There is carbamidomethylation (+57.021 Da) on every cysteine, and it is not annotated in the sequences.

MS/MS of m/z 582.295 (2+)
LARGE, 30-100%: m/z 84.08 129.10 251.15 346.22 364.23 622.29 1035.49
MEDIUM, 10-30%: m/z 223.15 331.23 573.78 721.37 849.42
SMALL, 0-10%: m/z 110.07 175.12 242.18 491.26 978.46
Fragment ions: 175.12 is y1 +R, 491.26 is y5, 622.29 is y6 +M, 721.37 is y7 +V, 849.42 is y8 +Q, 978.46 is y9 +E, 1035.49 is y10 +G, 573.78 is prec-NH3++, 84.08 is imm K-NH3
Putative peptide: KGEQVMSAGTR, secure
Modifications: none
Elemental formula: C46H82N16O17S
Calculated monoisotopic mass: 1162.5765 Da
Share of listed intensity explained: 44%
Bonds covered: 7 of 10
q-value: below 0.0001
Protein: Molybdopterin molybdenumtransferase (moeA, Q88L14)
Location: 152-162
Measured neutral mass: 1162.575 Da
Residues whose order the peaks leave open: S7-T10

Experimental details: Taxonomy: Pseudomonas putida KT2440. Sample conditions: strain: PaW85 (KT2440 isogenic); material: whole cells; genotype: truA deletion; medium: M9 glucose + casamino acids; time: mid-log phase. Digestion: trypsin. The instrument was LTQ Orbitrap XL.